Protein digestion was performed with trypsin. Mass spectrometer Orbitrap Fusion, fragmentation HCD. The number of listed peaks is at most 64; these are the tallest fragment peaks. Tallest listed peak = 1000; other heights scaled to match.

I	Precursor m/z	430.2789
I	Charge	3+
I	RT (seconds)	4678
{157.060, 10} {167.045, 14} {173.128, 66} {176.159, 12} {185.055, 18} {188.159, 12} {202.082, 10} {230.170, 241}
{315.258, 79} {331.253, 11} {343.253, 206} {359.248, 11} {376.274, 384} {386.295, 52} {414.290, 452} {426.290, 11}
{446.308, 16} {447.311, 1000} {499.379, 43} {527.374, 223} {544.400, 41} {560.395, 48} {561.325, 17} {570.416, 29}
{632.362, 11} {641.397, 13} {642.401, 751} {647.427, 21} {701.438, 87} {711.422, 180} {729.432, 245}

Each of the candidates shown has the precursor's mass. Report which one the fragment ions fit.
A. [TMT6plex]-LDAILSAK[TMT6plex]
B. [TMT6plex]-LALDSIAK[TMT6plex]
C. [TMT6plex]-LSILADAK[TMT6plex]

B, [TMT6plex]-LALDSIAK[TMT6plex]. Matched fragment ions of the b and y series: 5 for A, 9 for B and 3 for C.

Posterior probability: 0.99
Assigned peaks:
- 447.311: y2
- 642.401: b4
- 414.290: b2
- 376.274: y1
- 729.432: b5
- 230.170: intact tag
- 527.374: b3
- 343.253: b1
- 711.422: b5-H2O
- 701.438: a5
- 315.258: a1
- 386.295: a2
- 560.395: y3
- 499.379: a3
- 647.427: y4
- 359.248: y1-NH3